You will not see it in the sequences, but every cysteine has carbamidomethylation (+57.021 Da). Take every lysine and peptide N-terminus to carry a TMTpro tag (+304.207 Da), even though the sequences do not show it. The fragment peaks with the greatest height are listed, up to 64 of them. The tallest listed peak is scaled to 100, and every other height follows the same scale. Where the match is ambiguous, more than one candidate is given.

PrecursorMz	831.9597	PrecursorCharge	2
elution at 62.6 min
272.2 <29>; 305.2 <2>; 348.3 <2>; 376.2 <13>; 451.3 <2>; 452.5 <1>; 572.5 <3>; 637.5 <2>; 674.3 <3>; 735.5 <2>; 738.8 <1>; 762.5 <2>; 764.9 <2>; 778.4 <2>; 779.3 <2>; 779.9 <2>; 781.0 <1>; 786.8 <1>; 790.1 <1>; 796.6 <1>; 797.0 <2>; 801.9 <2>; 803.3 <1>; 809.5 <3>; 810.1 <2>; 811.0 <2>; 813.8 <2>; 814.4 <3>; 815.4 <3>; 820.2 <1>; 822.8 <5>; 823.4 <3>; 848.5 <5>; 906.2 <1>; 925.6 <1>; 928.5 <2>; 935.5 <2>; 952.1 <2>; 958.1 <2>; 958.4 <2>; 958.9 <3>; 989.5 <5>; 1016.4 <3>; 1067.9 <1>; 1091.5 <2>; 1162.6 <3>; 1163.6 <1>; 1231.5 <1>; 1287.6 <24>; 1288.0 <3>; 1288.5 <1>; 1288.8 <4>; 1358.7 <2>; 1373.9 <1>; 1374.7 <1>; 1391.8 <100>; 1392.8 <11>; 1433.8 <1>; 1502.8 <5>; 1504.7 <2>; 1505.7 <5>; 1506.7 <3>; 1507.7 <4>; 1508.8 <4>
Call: APVYISAGVNDPR, almost certain
Matched intensity: 64%
Bond coverage: 6 of 12
From protein: Putative peptidase (KY5_4292c, A0A291QBY5)
Protein positions: 548-560
Organism: Streptomyces formicae
Residues the ladder does not order: P2-V3, S6-V9, N10-D11, P12-R13
Peak assignments: b11 (1391.8) | y2 (272.2) | y12 (1287.6) | b1 (376.2) | b11 M+1 (1392.8) | b5 (848.5) | b7-NH3 (989.5) | y8 (815.4) | b9 (1162.6) | b3 (572.5) | y10 (1091.5) | b4 (735.5) | b9 M+1 (1163.6)

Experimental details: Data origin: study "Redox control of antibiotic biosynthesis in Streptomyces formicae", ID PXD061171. This one is from Streptomyces formicae. The proteins underwent trypsin digestion. Instrument: Orbitrap Eclipse, CID. Fragments were measured at unit resolution, so match them within 0.5 m/z.